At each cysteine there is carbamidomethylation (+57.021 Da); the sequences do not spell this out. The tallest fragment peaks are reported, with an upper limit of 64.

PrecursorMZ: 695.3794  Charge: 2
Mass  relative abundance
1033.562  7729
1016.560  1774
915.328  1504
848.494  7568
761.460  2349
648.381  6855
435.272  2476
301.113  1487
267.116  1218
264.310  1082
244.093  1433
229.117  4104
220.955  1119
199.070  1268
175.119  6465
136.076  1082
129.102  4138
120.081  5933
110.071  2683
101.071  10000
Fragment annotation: 101.071 [immonium Q]; 1033.562 [y9]; 848.494 [y7]; 648.381 [y5]; 175.119 [y1]; 120.081 [immonium F]; 229.117 [b2]; 435.272 [y3]; 761.460 [y6]; 1016.560 [y9-NH3]; 301.113 [int(DQG)]; 244.093 [int(DQ)]
First choice: IDQGQSLNVFLR
Conf.: weak, 50%
Not ruled out: IDQGQSINVFLR (weak, 50%)
I/L variants: identical fragment masses.
Neutral mass: 1388.744 Da

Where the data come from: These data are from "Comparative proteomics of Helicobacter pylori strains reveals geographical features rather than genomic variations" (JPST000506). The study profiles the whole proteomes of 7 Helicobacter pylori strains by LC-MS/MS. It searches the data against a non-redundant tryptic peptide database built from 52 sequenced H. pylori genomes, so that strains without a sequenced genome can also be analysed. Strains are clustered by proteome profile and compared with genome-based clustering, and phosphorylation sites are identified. Experimental condition: organism: Helicobacter pylori. Proteins were subjected to digestion with trypsin.